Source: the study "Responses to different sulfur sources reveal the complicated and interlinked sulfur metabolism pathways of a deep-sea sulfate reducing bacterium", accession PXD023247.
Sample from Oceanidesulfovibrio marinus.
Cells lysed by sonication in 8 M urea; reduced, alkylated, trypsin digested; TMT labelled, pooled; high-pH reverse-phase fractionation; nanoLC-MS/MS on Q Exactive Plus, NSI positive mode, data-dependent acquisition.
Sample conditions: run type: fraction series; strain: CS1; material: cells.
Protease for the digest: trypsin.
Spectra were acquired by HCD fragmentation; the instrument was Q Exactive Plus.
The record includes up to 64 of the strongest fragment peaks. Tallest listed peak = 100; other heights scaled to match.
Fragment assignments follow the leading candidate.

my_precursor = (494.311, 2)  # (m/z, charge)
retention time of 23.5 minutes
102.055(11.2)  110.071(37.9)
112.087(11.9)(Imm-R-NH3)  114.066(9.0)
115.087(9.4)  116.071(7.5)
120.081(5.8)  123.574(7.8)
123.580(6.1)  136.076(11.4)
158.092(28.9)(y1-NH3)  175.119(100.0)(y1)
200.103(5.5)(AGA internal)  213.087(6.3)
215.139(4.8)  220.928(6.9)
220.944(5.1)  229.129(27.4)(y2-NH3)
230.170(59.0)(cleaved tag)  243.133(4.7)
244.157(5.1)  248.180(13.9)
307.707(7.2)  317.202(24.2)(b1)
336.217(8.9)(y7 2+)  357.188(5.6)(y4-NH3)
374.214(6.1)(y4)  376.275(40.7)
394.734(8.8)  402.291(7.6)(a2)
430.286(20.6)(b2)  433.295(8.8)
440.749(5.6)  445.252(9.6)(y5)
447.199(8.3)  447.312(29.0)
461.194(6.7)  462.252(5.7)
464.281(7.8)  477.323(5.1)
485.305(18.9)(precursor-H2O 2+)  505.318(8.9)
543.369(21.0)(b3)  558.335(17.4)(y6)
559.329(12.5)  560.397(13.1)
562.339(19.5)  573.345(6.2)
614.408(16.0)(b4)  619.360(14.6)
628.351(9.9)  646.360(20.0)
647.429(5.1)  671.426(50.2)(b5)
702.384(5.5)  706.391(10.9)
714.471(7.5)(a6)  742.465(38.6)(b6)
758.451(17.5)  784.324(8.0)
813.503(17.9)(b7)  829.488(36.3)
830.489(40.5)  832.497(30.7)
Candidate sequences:
* [+229.1629]-SILAGAAR - 99%
PTMs: a TMT 6/10/11-plex tag on the N-terminus | Molecular formula: C40[13C]4H79N12[15N]O12 | Monoisotopic mass: 986.6076 Da | Explained intensity: 48% | Bond coverage: 7 of 7 | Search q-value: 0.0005 | Precursor neutral mass: 986.607 Da